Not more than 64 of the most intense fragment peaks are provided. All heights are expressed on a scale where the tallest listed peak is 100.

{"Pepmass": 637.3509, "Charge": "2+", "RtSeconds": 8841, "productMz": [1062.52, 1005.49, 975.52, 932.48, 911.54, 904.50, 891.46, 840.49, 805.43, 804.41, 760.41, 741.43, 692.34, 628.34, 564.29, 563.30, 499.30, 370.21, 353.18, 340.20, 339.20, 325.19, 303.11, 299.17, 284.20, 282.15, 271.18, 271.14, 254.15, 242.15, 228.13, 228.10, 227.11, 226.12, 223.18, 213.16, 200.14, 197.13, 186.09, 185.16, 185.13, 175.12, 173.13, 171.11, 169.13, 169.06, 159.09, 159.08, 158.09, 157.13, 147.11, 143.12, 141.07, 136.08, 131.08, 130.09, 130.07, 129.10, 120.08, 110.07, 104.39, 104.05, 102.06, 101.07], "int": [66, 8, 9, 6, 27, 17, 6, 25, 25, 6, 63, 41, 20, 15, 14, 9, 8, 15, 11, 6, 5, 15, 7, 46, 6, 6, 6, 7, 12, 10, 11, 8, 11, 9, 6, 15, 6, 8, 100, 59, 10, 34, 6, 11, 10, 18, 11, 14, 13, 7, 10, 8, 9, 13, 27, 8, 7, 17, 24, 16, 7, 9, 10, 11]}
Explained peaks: y_1 = 175.12; y_4 = 563.30; y_5 = 692.34; y_6 = 805.43; y_7 = 904.50; y_8 = 975.52; b_2 = 186.09; b_3 = 299.17; b_4 = 370.21; y_4-CH4SO = 499.30; y_5-CH4SO = 628.34; y_6-CH4SO = 741.43; y_7-CH4SO = 840.49; y_8-CH4SO = 911.54; b_2-NH3 = 169.06; b_3-NH3 = 282.15; b_4-NH3 = 353.18; a_2 = 158.09; a_3 = 271.18; internal LAV = 284.20; Q immonium = 101.07; E immonium = 102.06; M immonium = 104.05
Interpretation: ANLAVIEQIM(ox)R, high
Mods: oxidation on M10; Theoretical neutral mass: 1272.6860 Da; Mass error: +1.0 ppm; Explained intensity: 45%; Bond coverage: 7 of 10; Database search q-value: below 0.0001; Protein match: 3-beta hydroxysteroid dehydrogenase/isomerase family protein (L490_4997, A0ABR4RFC8); Position in protein: 332-342; Species: Bordetella bronchiseptica; Observed mass: 1272.687 Da; Order not fixed by the main ion series: A1-N2, Q8-M10
Further peaks fit a co-eluting peptide: VIGGGMPVGAFGGR, 2+, precursor 637.83. Ions: b_2 = 213.16; y_6 = 564.29; y_8 = 760.41; y_11 = 1005.49; y_12 = 1062.52

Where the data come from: The specimen is from Bordetella bronchiseptica. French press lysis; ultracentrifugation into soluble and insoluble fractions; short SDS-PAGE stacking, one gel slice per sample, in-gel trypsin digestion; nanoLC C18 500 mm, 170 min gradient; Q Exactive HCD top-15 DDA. Sample details: material: cells; medium: Stainer-Scholte medium. Digest: trypsin. The mass spectrometer used for acquisition was Q Exactive.